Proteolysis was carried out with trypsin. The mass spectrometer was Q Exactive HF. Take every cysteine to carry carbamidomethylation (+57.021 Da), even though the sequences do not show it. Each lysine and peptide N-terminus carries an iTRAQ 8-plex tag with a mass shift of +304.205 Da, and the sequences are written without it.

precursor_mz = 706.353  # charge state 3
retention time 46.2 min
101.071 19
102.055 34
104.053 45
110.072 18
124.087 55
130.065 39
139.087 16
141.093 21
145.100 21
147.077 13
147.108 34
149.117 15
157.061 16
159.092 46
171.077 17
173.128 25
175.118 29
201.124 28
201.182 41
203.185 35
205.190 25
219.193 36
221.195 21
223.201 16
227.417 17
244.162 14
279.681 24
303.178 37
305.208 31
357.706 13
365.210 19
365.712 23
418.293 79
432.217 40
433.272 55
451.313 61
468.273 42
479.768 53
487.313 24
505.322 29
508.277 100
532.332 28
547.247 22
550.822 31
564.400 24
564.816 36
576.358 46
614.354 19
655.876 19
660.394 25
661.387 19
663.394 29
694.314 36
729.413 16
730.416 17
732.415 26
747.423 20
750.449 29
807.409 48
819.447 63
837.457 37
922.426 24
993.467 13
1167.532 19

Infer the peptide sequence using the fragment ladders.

The uncharged mass of the precursor at m/z 706.353 (3+) is 2116.037 Da.

y series (read from the C-terminus; start 19.018, water plus a proton):
y1 175.118: +156.100 = R
y2 303.178: +128.060 = Q
y3 432.217: +129.039 = E
y4 547.247: +115.030 = D
y5 694.314: +147.067 = F
y6 807.409: +113.095 = L/I
y7 922.426: +115.017 = D
y8 993.467: +71.041 = A
y10 1167.532: +174.065 = a mass that would fit S + S
Beyond the last y ion, up to the whole peptide (MH+): 949.51 = an unread stretch

b ions read from the N-terminal end; the starting point is a proton (1.007):
b1 418.293: +417.286 = L/I with the terminal +304.21
b2 505.322: +87.029 = S
b3 576.358: +71.036 = A
b4 663.394: +87.036 = S
b6 837.457: +174.063 = a mass that would fit S + S

b 837.457 plus y 1167.532 differs from the neutral mass plus two protons by 113.06 = L/I

Reading, N- to C-terminus: LSAS[gap 174.063]L[gap 174.065]ADLFDEQR (unresolved stretches are given as masses). I and L are not distinguished.

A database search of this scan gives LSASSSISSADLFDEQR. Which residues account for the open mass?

174.063 Da is SS, whose residues add up to 174.064.
174.065 Da is SS, whose residues add up to 174.064.
Peptide mass: 2116.059 Da (calculated).

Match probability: 90%
Fragment ions:
- y1, 175.12
- y2, 303.18
- y3, 432.22
- y4, 547.25
- y5, 694.31
- y6, 807.41
- y7, 922.43
- y8, 993.47
- y10, 1167.53
- b1, 418.29
- b2, 505.32
- b3, 576.36
- b4, 663.39
- b6, 837.46
- b2-H2O, 487.31
- b5-H2O, 732.42
- b6-H2O, 819.45
- immonium Q, 101.07
- immonium E, 102.06